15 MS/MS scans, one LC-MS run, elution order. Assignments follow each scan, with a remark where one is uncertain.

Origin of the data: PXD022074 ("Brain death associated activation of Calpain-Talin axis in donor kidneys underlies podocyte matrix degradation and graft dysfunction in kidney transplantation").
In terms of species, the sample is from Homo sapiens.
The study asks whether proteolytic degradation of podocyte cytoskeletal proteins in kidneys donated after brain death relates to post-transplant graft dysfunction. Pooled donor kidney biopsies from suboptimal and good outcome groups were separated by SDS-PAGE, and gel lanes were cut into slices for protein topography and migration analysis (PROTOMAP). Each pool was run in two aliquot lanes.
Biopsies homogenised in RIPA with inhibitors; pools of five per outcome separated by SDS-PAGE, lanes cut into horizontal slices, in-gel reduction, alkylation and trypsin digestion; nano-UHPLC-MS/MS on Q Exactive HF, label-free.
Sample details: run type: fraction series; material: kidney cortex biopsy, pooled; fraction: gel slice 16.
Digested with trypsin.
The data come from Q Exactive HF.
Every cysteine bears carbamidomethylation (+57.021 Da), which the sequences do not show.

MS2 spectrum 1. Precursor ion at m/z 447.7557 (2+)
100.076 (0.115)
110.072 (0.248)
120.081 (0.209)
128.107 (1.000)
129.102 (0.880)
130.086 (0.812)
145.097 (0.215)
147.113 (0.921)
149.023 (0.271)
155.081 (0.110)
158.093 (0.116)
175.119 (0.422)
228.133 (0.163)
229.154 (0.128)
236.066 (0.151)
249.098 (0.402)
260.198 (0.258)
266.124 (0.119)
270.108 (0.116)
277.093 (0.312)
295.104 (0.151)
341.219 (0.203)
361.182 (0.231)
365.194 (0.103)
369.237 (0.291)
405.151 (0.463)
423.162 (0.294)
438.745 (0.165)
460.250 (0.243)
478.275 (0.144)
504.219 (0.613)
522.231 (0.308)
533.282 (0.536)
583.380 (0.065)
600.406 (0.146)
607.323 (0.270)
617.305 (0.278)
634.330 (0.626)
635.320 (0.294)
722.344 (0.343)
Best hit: (+42.01)-DHQVLIK - likely
Assigned peaks:
  147.113 y1
  260.198 y2
  600.406 y5
  369.237 y6++
  295.104 b2
  423.162 b3
  522.231 b4
  635.320 b5
  129.102 y1-H2O
  130.086 y1-NH3
  583.380 y5-NH3
  277.093 b2-H2O
  405.151 b3-H2O
  504.219 b4-H2O
  617.305 b5-H2O
  607.323 a5
  228.133 int(QV)
  266.124 int(HQ)
  341.219 int(QVL)
  365.194 int(HQV)
  478.275 int(HQVL)
  110.072 imm(H)

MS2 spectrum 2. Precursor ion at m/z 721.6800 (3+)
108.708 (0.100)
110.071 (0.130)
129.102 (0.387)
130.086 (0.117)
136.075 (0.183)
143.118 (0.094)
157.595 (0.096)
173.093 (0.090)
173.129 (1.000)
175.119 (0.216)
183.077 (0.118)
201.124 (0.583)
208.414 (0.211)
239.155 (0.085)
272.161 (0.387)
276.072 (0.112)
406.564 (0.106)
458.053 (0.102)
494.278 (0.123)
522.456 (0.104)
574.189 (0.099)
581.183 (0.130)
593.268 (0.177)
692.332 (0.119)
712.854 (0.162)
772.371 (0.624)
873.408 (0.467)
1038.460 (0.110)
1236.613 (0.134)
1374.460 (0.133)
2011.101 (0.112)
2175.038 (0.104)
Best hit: SIAVYYDNPHMVPPDKCR selected as M+1 - likely
Assigned peaks:
  175.119 y1
  772.371 y6
  1236.613 y10
  692.332 y17+++
  201.124 b2
  272.161 b3
  173.129 a2
  110.071 imm(H)
  136.075 imm(Y)

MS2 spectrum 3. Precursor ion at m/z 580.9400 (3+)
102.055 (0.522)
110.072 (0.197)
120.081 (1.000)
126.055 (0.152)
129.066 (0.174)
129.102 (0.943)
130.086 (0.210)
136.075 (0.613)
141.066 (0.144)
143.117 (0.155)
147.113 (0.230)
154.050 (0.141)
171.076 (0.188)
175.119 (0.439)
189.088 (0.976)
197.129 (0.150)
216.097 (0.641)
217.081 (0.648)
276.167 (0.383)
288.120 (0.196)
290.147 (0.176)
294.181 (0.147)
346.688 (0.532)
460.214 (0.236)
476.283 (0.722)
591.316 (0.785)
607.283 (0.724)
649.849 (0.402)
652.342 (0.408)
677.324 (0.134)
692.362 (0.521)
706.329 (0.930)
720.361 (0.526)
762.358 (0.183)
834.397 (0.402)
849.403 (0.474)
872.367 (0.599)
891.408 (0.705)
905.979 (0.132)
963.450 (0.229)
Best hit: STRDFIEGGADDSITR selected as M+1 - confident
Assigned peaks:
  175.119 y1
  276.167 y2
  476.283 y4
  591.316 y5
  706.329 y6
  834.397 y8
  891.408 y9
  189.088 b2
  460.214 b4
  607.283 b5
  720.361 b6
  849.403 b7
  963.450 b9
  171.076 b2-H2O
  129.066 int(GA)
  102.055 imm(E)
  120.081 imm(F)

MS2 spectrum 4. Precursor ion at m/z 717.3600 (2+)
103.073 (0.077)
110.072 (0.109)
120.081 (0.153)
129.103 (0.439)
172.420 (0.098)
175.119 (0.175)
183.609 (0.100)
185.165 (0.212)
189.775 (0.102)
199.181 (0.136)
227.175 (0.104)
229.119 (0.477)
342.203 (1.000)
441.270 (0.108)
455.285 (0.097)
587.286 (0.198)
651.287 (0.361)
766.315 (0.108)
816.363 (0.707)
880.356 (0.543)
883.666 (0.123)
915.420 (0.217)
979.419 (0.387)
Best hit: IDILVNN(+0.98)GGM(+15.99)SQR - confident
Assigned peaks:
  175.119 y1
  651.287 y6
  766.315 y7
  880.356 y8
  979.419 y9
  229.119 b2
  342.203 b3
  455.285 b4
  587.286 y6-CH4SO
  816.363 y8-CH4SO
  199.181 int(IL-CO)
  227.175 int(IL)
  441.270 int(DILV)

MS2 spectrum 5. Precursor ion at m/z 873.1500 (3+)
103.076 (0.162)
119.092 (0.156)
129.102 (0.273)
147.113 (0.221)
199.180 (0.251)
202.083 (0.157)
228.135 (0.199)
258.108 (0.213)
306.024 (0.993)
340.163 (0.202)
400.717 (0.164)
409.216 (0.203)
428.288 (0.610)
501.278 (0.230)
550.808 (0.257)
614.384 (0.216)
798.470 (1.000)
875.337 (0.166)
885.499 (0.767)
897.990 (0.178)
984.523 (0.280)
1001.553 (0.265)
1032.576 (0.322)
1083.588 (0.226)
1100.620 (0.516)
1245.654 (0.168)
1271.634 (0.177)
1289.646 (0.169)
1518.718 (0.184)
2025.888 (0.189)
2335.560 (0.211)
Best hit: QVIHPNQIAVVQEQFSPSPEKIK selected as M+1 - probable
Assigned peaks:
  147.113 y1
  614.384 y5
  798.470 y7
  885.499 y8
  1032.576 y9
  228.135 b2
  409.216 b7++
  1001.553 b9
  501.278 b9++
  1100.620 b10
  550.808 b10++
  129.102 y1-H2O
  984.523 b9-NH3
  1083.588 b10-NH3
  258.108 int(QE)
  340.163 int(PNQ)

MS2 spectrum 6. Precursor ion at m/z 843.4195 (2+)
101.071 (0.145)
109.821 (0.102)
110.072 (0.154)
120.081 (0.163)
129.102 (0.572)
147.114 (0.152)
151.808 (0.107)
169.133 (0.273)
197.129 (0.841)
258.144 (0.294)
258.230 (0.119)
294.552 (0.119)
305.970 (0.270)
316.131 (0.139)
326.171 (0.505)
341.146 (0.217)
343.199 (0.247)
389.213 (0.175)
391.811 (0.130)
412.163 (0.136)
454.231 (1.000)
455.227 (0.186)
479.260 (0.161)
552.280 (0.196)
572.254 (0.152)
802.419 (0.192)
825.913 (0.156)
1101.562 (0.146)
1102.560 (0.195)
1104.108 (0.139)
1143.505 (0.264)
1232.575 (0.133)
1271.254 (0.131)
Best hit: (+26.02)-LGEQMADLHLYNQK - probable
Assigned peaks:
  147.114 y1
  389.213 y3
  552.280 y4
  802.419 y6
  1101.562 y9
  197.129 b2
  326.171 b3
  454.231 b4
  129.102 y1-H2O
  258.144 y2-NH3
  169.133 a2
  479.260 int(DLHL)
  101.071 imm(Q)
  110.072 imm(H)
  1102.560 y9 isotope

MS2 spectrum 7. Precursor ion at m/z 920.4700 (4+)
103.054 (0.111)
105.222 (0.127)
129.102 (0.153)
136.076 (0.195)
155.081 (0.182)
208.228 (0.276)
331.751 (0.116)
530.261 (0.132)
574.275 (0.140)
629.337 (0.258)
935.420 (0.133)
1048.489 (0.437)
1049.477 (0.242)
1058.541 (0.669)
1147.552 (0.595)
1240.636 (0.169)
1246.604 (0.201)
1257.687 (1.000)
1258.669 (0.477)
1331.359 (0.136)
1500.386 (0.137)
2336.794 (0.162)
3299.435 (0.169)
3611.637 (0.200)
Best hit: SSSWKETELVVVDTPGIFDTEVPNAETSKEIIR selected as M+2 - possible
Assigned peaks:
  1257.687 y11
  629.337 y11++
  1058.541 y19++
  935.420 b8
  1048.489 b9
  1147.552 b10
  574.275 b10++
  1246.604 b11
  1240.636 y11-NH3
  155.081 int(PG)

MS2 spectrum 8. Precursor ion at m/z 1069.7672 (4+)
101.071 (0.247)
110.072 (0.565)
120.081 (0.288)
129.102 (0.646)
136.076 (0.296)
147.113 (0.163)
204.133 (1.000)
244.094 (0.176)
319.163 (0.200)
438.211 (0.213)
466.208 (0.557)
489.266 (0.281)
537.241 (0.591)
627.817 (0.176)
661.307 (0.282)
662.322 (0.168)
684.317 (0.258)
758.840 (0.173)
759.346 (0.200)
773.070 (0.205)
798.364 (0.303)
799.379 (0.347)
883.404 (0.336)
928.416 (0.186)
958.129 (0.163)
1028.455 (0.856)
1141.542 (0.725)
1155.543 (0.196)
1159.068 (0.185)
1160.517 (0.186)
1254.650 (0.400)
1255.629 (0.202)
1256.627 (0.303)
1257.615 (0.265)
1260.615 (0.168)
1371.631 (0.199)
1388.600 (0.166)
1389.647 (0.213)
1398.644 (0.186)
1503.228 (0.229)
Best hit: EGAAHAFAQYNLDQFTPVKIEGYEDQVLITEHGDLGN(+0.98)GK - probable
Assigned peaks:
  147.113 y1
  204.133 y2
  319.163 y3
  489.266 y5
  661.307 y7
  798.364 y8
  1028.455 y10
  1141.542 y11
  1254.650 y12
  627.817 y12++
  1256.627 y23++
  466.208 b5
  537.241 b6
  684.317 b7
  883.404 b9
  1160.517 b11
  1388.600 b13
  758.840 b14++
  129.102 y1-H2O
  1389.647 b25-NH3++
  1503.228 b27-NH3++
  438.211 a5
  244.094 int(DQ)
  101.071 imm(Q)
  110.072 imm(H)
  120.081 imm(F)
  136.076 imm(Y)
  759.346 b14++ isotope

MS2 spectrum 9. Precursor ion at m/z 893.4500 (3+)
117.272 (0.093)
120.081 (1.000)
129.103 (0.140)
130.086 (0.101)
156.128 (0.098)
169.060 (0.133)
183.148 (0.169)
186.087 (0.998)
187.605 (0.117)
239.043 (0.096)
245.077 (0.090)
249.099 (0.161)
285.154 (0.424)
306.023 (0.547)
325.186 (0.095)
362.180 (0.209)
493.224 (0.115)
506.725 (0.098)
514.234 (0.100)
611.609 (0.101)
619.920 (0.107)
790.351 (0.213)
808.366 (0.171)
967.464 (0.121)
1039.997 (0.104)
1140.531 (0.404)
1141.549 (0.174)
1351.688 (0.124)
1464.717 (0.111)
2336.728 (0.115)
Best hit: GQVLNSDELQELYEGLRLNNMNK selected as M+1 - possible
Assigned peaks:
  1351.688 y11
  1039.997 y17++
  1140.531 y19++
  186.087 b2
  285.154 b3
  129.103 y1-H2O
  130.086 y1-NH3
  169.060 b2-NH3

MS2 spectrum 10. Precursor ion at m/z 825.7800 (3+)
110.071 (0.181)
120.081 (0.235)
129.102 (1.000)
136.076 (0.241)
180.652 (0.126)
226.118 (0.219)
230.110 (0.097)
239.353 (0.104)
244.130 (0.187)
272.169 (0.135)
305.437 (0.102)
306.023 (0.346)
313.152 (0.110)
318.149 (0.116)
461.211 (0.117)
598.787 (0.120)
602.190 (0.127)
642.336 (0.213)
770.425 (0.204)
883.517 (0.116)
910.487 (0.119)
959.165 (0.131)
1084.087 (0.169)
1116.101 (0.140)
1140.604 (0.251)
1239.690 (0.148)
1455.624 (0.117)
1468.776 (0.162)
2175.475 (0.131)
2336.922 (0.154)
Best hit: DKSFLAM(+15.99)VVDIVQELKQQNPR selected as M+1 - probable
Assigned peaks:
  272.169 y2
  642.336 y5
  770.425 y6
  883.517 y7
  1140.604 y9
  1239.690 y10
  1116.101 y19++
  244.130 b2
  226.118 b2-H2O
  313.152 b3-H2O
  461.211 b4-NH3
  318.149 int(AM(+15.99)V)
  120.081 imm(F)

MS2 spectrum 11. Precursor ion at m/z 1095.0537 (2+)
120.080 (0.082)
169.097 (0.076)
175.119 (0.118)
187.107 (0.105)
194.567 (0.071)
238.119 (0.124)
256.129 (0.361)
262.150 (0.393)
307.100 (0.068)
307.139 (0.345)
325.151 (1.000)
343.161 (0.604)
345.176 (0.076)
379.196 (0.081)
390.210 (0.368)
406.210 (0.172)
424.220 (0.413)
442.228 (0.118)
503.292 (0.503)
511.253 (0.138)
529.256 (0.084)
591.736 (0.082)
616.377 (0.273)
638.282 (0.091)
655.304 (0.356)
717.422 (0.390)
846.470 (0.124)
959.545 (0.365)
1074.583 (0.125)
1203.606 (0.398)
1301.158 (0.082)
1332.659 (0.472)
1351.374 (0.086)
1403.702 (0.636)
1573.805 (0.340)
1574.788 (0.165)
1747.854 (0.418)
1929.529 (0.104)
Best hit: (+42.01)-VNSVSSGLAEEDLETLLQSR - probable
Assigned peaks:
  175.119 y1
  262.150 y2
  390.210 y3
  503.292 y4
  616.377 y5
  717.422 y6
  846.470 y7
  959.545 y8
  1074.583 y9
  1203.606 y10
  1332.659 y11
  1403.702 y12
  1573.805 y14
  1747.854 y16
  256.129 b2
  343.161 b3
  442.228 b4
  529.256 b5
  238.119 b2-H2O
  325.151 b3-H2O
  424.220 b4-H2O
  511.253 b5-H2O
  655.304 b7-H2O
  169.097 int(SV-H2O)
  187.107 int(SV)
  345.176 int(SSGL)

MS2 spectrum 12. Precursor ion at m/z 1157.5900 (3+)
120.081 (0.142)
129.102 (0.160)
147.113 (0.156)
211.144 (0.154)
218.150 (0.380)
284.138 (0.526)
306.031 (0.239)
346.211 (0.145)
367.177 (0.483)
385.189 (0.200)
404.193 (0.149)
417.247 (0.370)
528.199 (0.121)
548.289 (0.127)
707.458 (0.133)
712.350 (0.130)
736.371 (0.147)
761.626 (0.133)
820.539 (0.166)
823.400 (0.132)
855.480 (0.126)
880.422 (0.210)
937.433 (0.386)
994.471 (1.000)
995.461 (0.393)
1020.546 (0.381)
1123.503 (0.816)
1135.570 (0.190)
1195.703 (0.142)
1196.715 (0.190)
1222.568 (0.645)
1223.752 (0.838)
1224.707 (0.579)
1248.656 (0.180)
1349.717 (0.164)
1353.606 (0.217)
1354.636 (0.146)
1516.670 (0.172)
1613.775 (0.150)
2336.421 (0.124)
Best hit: LAGRVPLIGFAGAPWTLMTYMVEGGGSSTMAQAK selected as M+2 - probable
Assigned peaks:
  147.113 y1
  218.150 y2
  346.211 y3
  417.247 y4
  548.289 y5
  736.371 y7
  823.400 y8
  880.422 y9
  937.433 y10
  994.471 y11
  1123.503 y12
  1222.568 y13
  1353.606 y14
  1516.670 y15
  707.458 b7
  820.539 b8
  129.102 y1-H2O
  211.144 int(PL)
  284.138 int(PW)
  367.177 int(PWT-H2O)
  385.189 int(PWT)
  120.081 imm(F)

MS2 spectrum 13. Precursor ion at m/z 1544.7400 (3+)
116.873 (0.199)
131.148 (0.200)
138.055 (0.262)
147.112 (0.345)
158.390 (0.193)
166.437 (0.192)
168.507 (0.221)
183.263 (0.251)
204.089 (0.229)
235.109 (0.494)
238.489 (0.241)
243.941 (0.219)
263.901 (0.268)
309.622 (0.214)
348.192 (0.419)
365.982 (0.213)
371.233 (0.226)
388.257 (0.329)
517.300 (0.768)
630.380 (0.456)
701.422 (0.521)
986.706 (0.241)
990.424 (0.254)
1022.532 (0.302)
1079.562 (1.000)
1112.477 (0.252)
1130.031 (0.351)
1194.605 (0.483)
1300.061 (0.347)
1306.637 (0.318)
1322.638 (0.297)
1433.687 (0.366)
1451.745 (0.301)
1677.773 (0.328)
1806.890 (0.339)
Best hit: SFILEEHM(+15.99)DKINSCFSANTVEEIIENLQQDGSSFALEQLK selected as M+2 - unlikely; else SFILEEHM(+15.99)DKINSCFSAN(+0.98)TVEEIIENLQQDGSSFALEQLK selected as M+1 - unlikely; else SFILEEHM(+15.99)DKIN(+0.98)SCFSANTVEEIIENLQQDGSSFALEQLK selected as M+1 - unlikely
A deamidated peptide is hard to tell from a heavier isotope of the unmodified one.
Assigned peaks (first sequence):
  147.112 y1
  388.257 y3
  517.300 y4
  630.380 y5
  701.422 y6
  1079.562 y10
  1194.605 y11
  1322.638 y12
  1806.890 y16
  235.109 b2
  348.192 b3
  371.233 y3-NH3
  1433.687 y13-NH3
  1112.477 b19-NH3++

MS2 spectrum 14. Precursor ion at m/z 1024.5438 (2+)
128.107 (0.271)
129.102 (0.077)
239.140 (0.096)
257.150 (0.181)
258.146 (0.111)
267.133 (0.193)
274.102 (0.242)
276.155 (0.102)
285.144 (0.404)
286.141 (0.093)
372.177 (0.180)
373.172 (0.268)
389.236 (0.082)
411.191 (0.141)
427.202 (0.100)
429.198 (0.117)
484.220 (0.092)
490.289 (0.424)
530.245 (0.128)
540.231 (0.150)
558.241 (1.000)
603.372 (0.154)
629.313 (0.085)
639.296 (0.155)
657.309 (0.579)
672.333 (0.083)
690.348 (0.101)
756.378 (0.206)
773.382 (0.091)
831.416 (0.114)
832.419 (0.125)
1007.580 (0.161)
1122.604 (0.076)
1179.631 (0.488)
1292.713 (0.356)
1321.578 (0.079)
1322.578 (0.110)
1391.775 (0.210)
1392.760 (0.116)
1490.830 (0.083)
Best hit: (+42.01)-LESGEVVIGDGSFLITLEK - likely
Assigned peaks:
  276.155 y2
  389.236 y3
  490.289 y4
  603.372 y5
  1007.580 y9
  1122.604 y10
  1179.631 y11
  1292.713 y12
  1391.775 y13
  1490.830 y14
  285.144 b2
  372.177 b3
  429.198 b4
  558.241 b5
  657.309 b6
  756.378 b7
  129.102 y1-H2O
  258.146 y2-H2O
  267.133 b2-H2O
  411.191 b4-H2O
  540.231 b5-H2O
  639.296 b6-H2O
  128.107 a1
  257.150 a2
  530.245 a5
  629.313 a6
  274.102 int(ESG)
  286.141 int(GEV)
  373.172 int(SGEV)

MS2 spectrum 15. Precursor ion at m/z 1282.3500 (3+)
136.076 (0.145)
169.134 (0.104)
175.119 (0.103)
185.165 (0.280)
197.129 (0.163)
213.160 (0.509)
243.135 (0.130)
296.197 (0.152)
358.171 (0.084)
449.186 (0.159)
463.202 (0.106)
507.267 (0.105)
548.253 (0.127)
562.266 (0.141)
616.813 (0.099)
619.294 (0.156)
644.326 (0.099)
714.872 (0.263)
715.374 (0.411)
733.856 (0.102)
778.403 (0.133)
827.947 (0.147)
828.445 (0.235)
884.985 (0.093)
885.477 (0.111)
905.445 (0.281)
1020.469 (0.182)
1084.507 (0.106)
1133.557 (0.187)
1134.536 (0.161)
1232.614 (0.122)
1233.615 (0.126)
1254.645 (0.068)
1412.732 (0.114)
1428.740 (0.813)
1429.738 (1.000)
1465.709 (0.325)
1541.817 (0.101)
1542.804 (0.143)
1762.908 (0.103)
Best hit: VLVTGGAGYIGSHTVLELLEAGYLPVVIDNFHNAFR selected as M+3 - probable
Assigned peaks:
  175.119 y1
  507.267 y4
  644.326 y5
  905.445 y7
  1020.469 y8
  1133.557 y9
  1232.614 y10
  616.813 y10++
  1428.740 y12
  714.872 y12++
  1541.817 y13
  213.160 b2
  827.947 b17++
  185.165 a2
  169.134 int(PV-CO)
  197.129 int(PV)
  243.135 int(LE)
  296.197 int(PVV)
  136.076 imm(Y)
  715.374 y12++ isotope
  828.445 b17++ isotope
  1233.615 y10 isotope
  1429.738 y12 isotope